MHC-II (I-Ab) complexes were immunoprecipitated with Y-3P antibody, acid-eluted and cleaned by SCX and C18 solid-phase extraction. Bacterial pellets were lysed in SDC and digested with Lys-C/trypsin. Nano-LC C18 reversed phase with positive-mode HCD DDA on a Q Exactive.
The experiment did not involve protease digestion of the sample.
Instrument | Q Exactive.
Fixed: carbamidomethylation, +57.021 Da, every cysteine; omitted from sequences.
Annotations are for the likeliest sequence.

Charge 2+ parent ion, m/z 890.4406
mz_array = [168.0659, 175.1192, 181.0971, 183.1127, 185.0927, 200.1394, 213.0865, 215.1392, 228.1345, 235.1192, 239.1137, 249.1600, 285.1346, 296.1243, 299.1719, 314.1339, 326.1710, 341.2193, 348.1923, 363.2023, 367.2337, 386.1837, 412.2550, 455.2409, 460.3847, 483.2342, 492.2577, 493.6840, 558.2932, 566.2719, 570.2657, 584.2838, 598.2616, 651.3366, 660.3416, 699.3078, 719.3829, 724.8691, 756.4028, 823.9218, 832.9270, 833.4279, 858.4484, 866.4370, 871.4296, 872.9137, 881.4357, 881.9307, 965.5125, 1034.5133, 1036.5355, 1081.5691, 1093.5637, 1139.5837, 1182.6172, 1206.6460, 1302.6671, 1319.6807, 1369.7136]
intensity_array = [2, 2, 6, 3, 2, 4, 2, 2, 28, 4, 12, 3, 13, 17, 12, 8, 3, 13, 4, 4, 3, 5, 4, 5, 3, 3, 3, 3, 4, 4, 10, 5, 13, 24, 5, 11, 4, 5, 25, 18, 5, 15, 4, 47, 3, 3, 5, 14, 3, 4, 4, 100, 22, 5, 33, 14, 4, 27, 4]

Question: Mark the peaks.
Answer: y(1) (175.1192), y(6) (756.4028), y(7) (871.4296), y(9) (1081.5691), y(10) (1182.6172), y(11) (1319.6807), y(11)^2+ (660.3416), y(14)^2+ (832.9270), b(2) (213.0865), b(3) (314.1339), b(5) (598.2616), b(6) (699.3078), y(11)-H2O^2+ (651.3366), y(12)-H2O^2+ (724.8691), y(14)-H2O^2+ (823.9218), b(3)-H2O (296.1243), a(2) (185.0927), a(5) (570.2657), p-H2O^2+ (881.4357), p-NH3^2+ (881.9307), int HT (239.1137), int FH (285.1346), int PLD (326.1710), int LYA (348.1923), int TFH (386.1837), int PTFH (483.2342), int PTFHT (584.2838)

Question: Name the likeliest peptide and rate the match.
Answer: DPTFHTPLDLYAYAR
Chance of being right: 0.99